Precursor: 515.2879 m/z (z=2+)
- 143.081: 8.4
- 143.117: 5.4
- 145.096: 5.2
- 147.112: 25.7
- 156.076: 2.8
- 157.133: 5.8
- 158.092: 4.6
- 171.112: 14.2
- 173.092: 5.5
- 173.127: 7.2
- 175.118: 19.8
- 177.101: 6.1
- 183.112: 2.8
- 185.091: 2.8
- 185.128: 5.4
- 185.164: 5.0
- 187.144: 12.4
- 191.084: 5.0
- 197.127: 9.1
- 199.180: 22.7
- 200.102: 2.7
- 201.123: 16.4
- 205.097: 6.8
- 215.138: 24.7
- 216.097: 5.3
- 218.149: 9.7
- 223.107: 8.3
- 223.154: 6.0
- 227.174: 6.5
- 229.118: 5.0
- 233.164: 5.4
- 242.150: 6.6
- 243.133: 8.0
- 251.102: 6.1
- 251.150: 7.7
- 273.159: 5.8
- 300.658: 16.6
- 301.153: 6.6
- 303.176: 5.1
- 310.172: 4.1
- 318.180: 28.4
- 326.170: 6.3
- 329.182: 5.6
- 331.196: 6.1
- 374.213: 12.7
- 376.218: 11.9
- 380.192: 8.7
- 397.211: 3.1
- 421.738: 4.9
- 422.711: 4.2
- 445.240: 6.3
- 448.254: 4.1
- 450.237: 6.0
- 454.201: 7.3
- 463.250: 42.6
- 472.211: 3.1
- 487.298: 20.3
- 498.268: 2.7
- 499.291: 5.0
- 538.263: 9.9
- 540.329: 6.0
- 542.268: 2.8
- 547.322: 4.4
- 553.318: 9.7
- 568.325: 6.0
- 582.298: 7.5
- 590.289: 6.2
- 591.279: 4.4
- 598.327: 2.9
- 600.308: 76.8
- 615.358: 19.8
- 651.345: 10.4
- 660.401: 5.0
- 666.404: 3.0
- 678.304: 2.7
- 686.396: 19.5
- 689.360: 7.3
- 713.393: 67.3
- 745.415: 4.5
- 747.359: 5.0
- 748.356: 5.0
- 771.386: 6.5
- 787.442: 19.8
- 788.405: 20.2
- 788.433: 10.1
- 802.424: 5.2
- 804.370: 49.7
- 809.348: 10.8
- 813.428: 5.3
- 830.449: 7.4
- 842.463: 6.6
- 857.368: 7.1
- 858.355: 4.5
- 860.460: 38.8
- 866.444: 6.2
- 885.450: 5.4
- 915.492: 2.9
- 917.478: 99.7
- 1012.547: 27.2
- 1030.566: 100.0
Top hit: ELTAQIAAGR (highly likely)
Elemental formula: C43H76N14O15 | Monoisotopic mass: 1028.5615 Da | Mass error: -0.2 ppm | Intensity explained: 13% | Bonds covered: 7 of 9 | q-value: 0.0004 | Observed mass: 1028.561 Da
Assigned peaks:
- y1, 175.118
- y3, 303.176
- y4, 374.213
- y5, 487.298
- y6, 615.358
- y7, 686.396
- y8, 787.442
- b2, 243.133
- y1-NH3, 158.092
- y6-NH3, 598.327
- b3-H2O, 326.170
- b4-H2O, 397.211
- a2, 215.138

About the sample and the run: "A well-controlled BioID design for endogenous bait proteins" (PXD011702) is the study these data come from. The sample originates from Homo sapiens. The sample: strain: HCT116; material: cells; treatment: doxorubicin and biotin; dose: doxorubicin 1 µM; biotin 50 µM; time: 24 h; medium: McCoy's 5A with dialyzed FBS; extract: streptavidin enrichment of biotinylated proteins. The proteins had been digested by trypsin. Data were collected on Q Exactive. Note that fragments of known charge are reported as if singly charged.